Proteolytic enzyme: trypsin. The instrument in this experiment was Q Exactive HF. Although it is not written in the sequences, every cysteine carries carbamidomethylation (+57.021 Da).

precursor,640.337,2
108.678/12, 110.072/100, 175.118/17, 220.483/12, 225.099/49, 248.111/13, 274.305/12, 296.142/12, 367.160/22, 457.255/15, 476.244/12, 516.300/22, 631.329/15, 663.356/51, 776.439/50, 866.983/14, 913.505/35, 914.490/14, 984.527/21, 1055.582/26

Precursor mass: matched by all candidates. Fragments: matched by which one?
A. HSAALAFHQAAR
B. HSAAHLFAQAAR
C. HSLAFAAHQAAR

Choice B (HSAAHLFAQAAR). Matches (b and y ions) = 6 for A, 8 for B and 3 for C.

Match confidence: confident, 99%
Fragment matches:
  110.072 immonium H
  175.118 y1
  225.099 b2
  457.255 y8++
  631.329 parent-H2O++
  663.356 y6
  776.439 y7
  913.505 y8
  984.527 y9
  1055.582 y10